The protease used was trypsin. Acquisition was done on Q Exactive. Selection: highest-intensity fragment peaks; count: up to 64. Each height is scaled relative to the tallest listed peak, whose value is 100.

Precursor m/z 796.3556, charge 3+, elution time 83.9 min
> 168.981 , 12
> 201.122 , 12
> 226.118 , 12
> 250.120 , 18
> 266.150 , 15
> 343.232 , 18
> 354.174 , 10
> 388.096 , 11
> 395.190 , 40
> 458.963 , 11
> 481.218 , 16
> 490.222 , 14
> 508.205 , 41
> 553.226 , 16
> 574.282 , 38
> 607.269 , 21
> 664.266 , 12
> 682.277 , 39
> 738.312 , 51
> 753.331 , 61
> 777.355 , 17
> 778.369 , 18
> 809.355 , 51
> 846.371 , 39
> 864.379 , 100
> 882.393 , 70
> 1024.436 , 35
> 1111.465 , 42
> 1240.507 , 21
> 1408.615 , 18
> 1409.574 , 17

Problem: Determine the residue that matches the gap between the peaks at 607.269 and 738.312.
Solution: Gap of 131.043 observed, consistent with residue mass 131.040 for methionine (M).

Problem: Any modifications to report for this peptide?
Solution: Nope.

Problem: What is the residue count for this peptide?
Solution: A total of 22 residues.

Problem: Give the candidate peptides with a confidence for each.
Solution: EQSHAEISPPAESSQAMVEECK
P(correct): 99%

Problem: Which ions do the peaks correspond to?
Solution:
864.379: b8-H2O
882.393: b8
753.331: y14^2
809.355: y7
738.312: y6
1111.465: y10
508.205: y4
395.190: int(PPAE)
682.277: b6
574.282: b11^2
1024.436: y9
607.269: y5
1240.507: y11
1408.615: y13
250.120: y2
777.355: b7-H2O
553.226: b5
481.218: b9-H2O^2
266.150: int(PPA)
490.222: b9^2
201.122: int(IS)
664.266: b6-H2O

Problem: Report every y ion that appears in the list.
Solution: y2, y4, y5, y6, y7, y9, y10, y11, y13 and y14.